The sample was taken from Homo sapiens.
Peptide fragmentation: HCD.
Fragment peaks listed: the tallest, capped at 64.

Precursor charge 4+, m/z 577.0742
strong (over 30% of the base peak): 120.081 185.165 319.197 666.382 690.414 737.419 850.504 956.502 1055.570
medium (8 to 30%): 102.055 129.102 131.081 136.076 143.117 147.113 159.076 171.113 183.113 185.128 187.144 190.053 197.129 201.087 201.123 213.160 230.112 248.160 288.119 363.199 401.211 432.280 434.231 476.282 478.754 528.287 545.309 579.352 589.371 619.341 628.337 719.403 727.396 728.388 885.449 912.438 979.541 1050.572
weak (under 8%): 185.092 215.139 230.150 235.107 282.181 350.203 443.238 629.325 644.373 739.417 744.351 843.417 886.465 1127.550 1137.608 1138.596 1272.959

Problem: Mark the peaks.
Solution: y1 +K at 147.113 | y2 +T at 248.160 | y3 +A at 319.197 | y4 +L at 432.280 | y5 +F at 579.352 | y6 +S at 666.382 | y7 +A at 737.419 | y8 +L at 850.504 | y9 +E at 979.541 | y10 +A at 1050.572 | y11 +S at 1137.608 | b2 +VL at 213.160 | b6 at 628.337 | b7 +V at 727.396 | b9 2+ +SA at 443.238 | b10 +A at 956.502 | b10 2+ at 478.754 | b11 +V at 1055.570 | b11 2+ at 528.287 | b15 2+ at 728.388 | y1-H2O at 129.102 | y2-H2O at 230.150 | y7-H2O at 719.403 | b9-H2O 2+ at 434.231 | b13-H2O 2+ at 619.341 | a2 at 185.165 | internal SA-CO at 131.081 | internal AV-CO at 143.117 | internal SA at 159.076 | internal AV at 171.113 | internal IS-H2O at 183.113 | internal LA at 185.128 | internal AE at 201.087 | internal IS at 201.123 | internal SAA at 230.112 | internal SF at 235.107 | internal SAE at 288.119 | E immonium at 102.055 | F immonium at 120.081

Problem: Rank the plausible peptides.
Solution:
1. VLDKDGVSAAVISAELASFLATK [0.99]

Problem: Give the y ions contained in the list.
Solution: y1, y2, y3, y4, y5, y6, y7, y8, y9, y10 and y11.

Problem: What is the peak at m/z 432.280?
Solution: m/z 432.280 is due to y4, that is, the last 4 residues (LATK), charge 1+.